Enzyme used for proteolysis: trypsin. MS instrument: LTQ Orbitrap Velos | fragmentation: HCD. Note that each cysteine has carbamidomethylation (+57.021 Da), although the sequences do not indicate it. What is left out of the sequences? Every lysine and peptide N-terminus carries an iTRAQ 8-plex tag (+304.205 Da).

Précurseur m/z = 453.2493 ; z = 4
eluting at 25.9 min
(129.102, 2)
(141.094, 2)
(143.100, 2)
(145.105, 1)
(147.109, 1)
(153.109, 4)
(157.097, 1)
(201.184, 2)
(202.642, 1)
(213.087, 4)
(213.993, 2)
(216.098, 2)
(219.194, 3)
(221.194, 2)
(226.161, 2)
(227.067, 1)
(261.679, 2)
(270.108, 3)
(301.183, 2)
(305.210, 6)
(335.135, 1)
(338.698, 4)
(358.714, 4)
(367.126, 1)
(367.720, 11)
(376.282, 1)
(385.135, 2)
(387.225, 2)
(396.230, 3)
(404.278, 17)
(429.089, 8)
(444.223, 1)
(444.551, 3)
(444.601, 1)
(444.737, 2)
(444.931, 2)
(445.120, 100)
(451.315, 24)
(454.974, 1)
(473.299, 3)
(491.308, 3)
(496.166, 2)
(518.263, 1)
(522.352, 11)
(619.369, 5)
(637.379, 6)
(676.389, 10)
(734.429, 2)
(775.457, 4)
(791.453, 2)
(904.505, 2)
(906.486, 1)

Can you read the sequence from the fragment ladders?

The precursor's neutral mass is 1808.968 Da, given m/z 453.2493 and charge 4+.

The y ions, taken from the C-terminus, build up from water plus a proton (19.018):
y1 451.315: +432.297 = K(+304.21)
y2 522.352: +71.037 = A
y3 637.379: +115.027 = D
y4 734.429: +97.050 = P
y5 791.453: +57.024 = G
y6 906.486: +115.033 = D
How far from the last y ion to MH+? 903.49 = a gap, not read here

b series | from N-terminus | start H+ (1.007):
b1 404.278: +403.271 = V with the terminal +304.21
b2 491.308: +87.030 = S
b3 619.369: +128.061 = Q
b4 676.389: +57.020 = G
b5 775.457: +99.068 = V
b6 904.505: +129.048 = E

The matched sequence, VSQGVEDGPDAK, has a theoretical mass of 1808.973 Da.

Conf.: 99%
Peak labels: y1 451.315, b1 404.278, y4 2+ 367.720, y2 522.352, b4 676.389, intact tag 305.210, y3 637.379, b3 619.369, int PD 213.087, b5 775.457, y4-H2O 2+ 358.714, b2-H2O 473.299, b2 491.308, int DGP 270.108, y5 2+ 396.230, y4 734.429, int GV-CO 129.102, y5-H2O 2+ 387.225, y2 2+ 261.679, int SQ 216.098, y5 791.453, y6-H2O 2+ 444.737, b6 904.505, y1 2+ 226.161, int DGPD 385.135, int GV 157.097, y6 906.486, y7 2+ 518.263, a1 376.282